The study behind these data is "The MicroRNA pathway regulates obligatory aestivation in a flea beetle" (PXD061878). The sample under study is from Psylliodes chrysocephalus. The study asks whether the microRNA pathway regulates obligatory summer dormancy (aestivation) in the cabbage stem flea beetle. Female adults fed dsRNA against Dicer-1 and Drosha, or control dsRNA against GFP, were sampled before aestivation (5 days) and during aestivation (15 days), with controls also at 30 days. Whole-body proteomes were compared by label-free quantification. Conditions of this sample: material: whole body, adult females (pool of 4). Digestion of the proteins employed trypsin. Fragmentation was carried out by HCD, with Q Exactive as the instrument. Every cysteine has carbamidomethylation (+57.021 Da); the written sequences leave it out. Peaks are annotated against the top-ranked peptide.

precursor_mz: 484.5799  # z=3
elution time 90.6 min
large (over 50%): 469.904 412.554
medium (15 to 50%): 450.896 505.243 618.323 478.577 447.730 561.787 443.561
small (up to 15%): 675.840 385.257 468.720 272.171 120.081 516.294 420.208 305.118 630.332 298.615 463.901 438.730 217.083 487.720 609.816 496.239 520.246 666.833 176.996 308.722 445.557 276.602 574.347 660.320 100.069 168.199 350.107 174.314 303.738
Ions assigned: b2 = 217.08 | y2 = 272.17 | y3 = 385.26 | y10³⁺ = 412.55 | y11³⁺ = 450.90 | precursor-H2O³⁺ = 478.58 | y8-H2O²⁺ = 496.24 | y8²⁺ = 505.24 | y4 = 516.29 | y9²⁺ = 561.79 | y10-NH3²⁺ = 609.82 | y10²⁺ = 618.32 | y5 = 630.33 | y11-H2O²⁺ = 666.83 | y11²⁺ = 675.84
Top hit: TDLLDILNMIPR with a calcium ion in place of two protons (+37.947 Da) (unlocalised) (prob. 90%)
Organism: Psylliodes chrysocephalus